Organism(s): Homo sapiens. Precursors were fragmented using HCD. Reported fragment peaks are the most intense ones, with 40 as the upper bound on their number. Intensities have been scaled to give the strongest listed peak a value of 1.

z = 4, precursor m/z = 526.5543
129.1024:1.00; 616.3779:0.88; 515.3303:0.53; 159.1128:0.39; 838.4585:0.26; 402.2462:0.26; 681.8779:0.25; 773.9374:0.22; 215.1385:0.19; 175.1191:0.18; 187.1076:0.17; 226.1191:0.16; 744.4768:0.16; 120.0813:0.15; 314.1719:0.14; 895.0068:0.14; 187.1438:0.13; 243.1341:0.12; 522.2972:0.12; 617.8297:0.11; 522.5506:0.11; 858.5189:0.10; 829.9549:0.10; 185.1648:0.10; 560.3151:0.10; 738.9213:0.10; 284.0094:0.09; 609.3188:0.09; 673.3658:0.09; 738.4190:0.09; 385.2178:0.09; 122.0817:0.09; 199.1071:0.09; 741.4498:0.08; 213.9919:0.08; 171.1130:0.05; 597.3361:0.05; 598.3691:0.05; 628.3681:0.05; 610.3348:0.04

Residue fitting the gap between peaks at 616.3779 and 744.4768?
The interval measures 128.0989 and matches lysine (K), residue mass 128.0950.

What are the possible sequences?
KSVIEALKDNFNKTLNIR (confidence 99%)

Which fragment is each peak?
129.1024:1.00 [?]; 616.3779:0.88 [y5]; 515.3303:0.53 [y4]; 159.1128:0.39 [int(SV-CO)]; 838.4585:0.26 [y14++]; 402.2462:0.26 [y3]; 681.8779:0.25 [y11++]; 773.9374:0.22 [y13++]; 215.1385:0.19 [int(TL)]; 175.1191:0.18 [y1]; 187.1076:0.17 [int(SV)]; 226.1191:0.16 [?]; 744.4768:0.16 [y6]; 120.0813:0.15 [F immonium]; 314.1719:0.14 [int(IEA)]; 895.0068:0.14 [y15++]; 187.1438:0.13 [int(TL-CO)]; 243.1341:0.12 [int(IE)]; 522.2972:0.12 [parent-NH3++++]; 617.8297:0.11 [y10++]; 522.5506:0.11 [parent-NH3++++ M+1]; 858.5189:0.10 [y7]; 829.9549:0.10 [y14-NH3++]; 185.1648:0.10 [?]; 560.3151:0.10 [y9++]; 738.9213:0.10 [y12++ M+1]; 284.0094:0.09 [?]; 609.3188:0.09 [y10-NH3++]; 673.3658:0.09 [y11-NH3++]; 738.4190:0.09 [y12++]; 385.2178:0.09 [y3-NH3]; 122.0817:0.09 [?]; 199.1071:0.09 [b2-NH3]; 741.4498:0.08 [b7]; 213.9919:0.08 [?]; 171.1130:0.05 [?]; 597.3361:0.05 [?]; 598.3691:0.05 [y5-H2O]; 628.3681:0.05 [b6]; 610.3348:0.04 [?]

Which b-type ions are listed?
b6 and b7.

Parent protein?
Ribosome-recycling factor, mitochondrial (MRRF, Q96E11), residues 93 to 110.